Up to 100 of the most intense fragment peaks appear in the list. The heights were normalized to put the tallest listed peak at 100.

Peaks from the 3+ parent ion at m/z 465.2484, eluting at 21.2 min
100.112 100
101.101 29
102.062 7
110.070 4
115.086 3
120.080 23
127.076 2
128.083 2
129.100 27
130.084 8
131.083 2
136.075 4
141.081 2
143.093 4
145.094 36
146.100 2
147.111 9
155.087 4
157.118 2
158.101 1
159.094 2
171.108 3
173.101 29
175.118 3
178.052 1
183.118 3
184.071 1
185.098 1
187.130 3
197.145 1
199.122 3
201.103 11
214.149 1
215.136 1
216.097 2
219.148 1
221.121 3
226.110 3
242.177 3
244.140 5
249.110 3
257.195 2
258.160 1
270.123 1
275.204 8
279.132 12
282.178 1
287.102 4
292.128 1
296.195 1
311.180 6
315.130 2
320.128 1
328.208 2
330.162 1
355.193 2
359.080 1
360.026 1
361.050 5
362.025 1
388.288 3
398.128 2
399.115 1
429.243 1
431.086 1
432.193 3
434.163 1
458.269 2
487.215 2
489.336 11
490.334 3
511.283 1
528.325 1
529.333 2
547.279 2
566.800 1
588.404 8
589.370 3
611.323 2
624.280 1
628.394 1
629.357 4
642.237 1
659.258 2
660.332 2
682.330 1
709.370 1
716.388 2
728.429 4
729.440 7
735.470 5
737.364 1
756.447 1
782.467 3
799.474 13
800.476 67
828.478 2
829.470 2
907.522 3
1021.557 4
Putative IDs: {"TAAEND(cam)FVTLKK": 0.75}
Neutral mass: 1392.723 Da
Identified fragments: imm F (120.08), y_1-H2O (129.10), y_1-NH3 (130.08), a_2 (145.09), y_1 (147.11), y_2-H2O (257.20), y_2 (275.20), y_3 (388.29), b_5 (487.22), y_4 (489.34), y_8(2+) (511.28), y_9-H2O(2+) (566.80), y_5 (588.40), y_10(2+) (611.32), b_6-NH3 (642.24), b_6 (659.26), y_6 (735.47), y_7 (907.52), y_8 (1021.56)

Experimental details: Organism of origin: Mus musculus. The proteins had been digested by trypsin. Spectrometer: Q Exactive.